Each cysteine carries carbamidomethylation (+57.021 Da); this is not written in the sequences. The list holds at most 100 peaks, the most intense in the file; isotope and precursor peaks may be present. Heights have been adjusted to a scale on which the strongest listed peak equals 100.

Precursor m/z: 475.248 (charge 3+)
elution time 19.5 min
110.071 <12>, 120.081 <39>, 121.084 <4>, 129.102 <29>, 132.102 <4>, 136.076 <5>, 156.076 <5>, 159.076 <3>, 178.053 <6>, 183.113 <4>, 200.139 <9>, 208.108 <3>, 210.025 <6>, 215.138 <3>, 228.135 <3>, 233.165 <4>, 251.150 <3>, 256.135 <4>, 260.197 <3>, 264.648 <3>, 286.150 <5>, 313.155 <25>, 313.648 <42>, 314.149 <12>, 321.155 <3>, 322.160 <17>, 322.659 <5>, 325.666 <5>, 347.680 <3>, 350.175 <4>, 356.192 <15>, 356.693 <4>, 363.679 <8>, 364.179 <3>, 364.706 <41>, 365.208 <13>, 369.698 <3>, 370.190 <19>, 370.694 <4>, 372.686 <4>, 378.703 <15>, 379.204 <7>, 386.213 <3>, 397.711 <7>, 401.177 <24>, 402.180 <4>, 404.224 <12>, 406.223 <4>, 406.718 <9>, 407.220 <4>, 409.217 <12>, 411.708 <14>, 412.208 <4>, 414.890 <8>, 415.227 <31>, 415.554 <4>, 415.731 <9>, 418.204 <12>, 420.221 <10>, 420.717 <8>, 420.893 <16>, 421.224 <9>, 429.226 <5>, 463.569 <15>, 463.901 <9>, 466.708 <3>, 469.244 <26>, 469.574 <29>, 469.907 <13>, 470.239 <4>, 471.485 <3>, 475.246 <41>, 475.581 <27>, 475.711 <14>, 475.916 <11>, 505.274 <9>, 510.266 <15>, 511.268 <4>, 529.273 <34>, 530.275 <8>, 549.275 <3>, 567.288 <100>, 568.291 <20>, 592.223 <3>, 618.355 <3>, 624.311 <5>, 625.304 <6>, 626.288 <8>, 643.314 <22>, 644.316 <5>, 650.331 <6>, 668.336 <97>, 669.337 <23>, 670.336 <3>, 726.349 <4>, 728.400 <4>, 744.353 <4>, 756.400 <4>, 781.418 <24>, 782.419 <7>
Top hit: REDKNLTGTARY - 0.99
Modifications: none | Formula: C59H98N20O21 | Bond coverage: 8 of 11 | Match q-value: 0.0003 | Protein: Casein kinase I isoform alpha (CSNK1A1, P48729) | Protein positions: 176-187 | Taxon: Homo sapiens | Stretches of unproven order: R1-E2, A10-Y12
Fragment matches: y3 at 409.22; y4 at 510.27; y5 at 567.29; y6 at 668.34; y7 at 781.42; b2 at 286.15; b3 at 401.18; b4 at 529.27; b5 at 643.31; b5^2 at 322.16; b6 at 756.40; b6^2 at 378.70; b7^2 at 429.23; y2-NH3 at 321.16; y5-H2O at 549.28; y6-H2O at 650.33; y6-H2O^2 at 325.67; b4-H2O^2 at 256.14; b5-H2O at 625.30; b5-NH3 at 626.29; b5-H2O^2 at 313.16; b5-NH3^2 at 313.65; b6-H2O^2 at 369.70; b6-NH3^2 at 370.19; b7-H2O^2 at 420.22; b7-NH3^2 at 420.72; a6 at 728.40; prec-H2O^3 at 469.24; prec-NH3^3 at 469.57; prec^3 at 475.25; internal TG at 159.08; internal NL-CO at 200.14; internal LT at 215.14; internal NL at 228.14; internal GTAR at 386.21; immonium Y at 136.08; b5-NH3^2 isotope at 314.15; b5^2 isotope at 322.66; b6-NH3^2 isotope at 370.69; b6^2 isotope at 379.20; b3 isotope at 402.18; prec-NH3^3 isotope at 469.91; prec-NH3^3 2nd isotope at 470.24; prec^3 isotope at 475.58; prec^3 2nd isotope at 475.92; y4 isotope at 511.27; b4 isotope at 530.28; y5 isotope at 568.29; b5 isotope at 644.32; y6 isotope at 669.34; y6 2nd isotope at 670.34; y7 isotope at 782.42

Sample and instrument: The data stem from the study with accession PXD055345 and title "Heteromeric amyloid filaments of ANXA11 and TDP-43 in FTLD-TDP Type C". The sample was taken from Homo sapiens. Recorded for this sample: material: prefrontal cortex, sarkosyl-insoluble filament extract; clinical group: FTLD-TDP type C; extract: sarkosyl-insoluble, chymotrypsin digest; fraction: 1. The digestion used chymotrypsin. Mass spectrometer: Q Exactive Plus. Fragmentation method: HCD.